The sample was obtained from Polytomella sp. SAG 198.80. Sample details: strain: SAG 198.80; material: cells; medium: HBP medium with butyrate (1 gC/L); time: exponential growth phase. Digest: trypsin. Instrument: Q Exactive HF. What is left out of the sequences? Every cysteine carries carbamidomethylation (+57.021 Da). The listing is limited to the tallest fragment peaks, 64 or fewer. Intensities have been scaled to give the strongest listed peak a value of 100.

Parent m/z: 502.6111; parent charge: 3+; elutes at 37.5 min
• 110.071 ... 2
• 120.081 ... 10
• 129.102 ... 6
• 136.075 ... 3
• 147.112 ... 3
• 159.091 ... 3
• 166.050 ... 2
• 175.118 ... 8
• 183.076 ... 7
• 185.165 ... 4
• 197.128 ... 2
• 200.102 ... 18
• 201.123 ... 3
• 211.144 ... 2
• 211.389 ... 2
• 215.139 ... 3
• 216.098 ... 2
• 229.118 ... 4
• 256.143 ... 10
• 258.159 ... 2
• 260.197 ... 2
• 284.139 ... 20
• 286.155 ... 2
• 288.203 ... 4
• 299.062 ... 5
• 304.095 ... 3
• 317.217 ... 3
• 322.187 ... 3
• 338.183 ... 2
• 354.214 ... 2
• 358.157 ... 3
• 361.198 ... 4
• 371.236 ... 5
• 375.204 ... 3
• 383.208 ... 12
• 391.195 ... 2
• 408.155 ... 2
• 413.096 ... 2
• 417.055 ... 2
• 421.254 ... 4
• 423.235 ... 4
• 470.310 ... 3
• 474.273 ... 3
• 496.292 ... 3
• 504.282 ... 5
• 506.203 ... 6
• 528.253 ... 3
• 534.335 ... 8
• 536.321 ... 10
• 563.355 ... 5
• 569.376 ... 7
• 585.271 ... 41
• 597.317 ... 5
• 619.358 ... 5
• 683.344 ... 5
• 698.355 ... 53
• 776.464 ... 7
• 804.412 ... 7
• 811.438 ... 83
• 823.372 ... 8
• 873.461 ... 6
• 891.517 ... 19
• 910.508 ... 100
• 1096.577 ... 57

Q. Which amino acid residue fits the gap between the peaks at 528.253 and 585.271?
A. A gap of 57.018 fits glycine (G), residue mass 57.021.

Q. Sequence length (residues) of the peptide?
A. 13 residues long.

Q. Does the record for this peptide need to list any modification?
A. No, nothing to report.

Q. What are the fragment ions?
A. {"175.118": "y(1) +R", "391.195": "y(3) +SE", "528.253": "y(4) +H", "585.271": "y(5) +G", "698.355": "y(6) +L", "811.438": "y(7) +I", "910.508": "y(8) +V", "1096.577": "y(9) +W", "597.317": "y(10)(2+) +P", "200.102": "b(2) +AQ", "183.076": "b(2)-17", "211.144": "internal IP", "256.143": "internal PW-28", "258.159": "internal WV-28", "284.139": "internal PW", "286.155": "internal WV", "383.208": "internal PWV", "421.254": "internal ILGH", "496.292": "internal IPWV", "110.071": "imm H", "159.091": "imm W"}

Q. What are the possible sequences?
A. {"AQIPWVILGHSER": "99%"}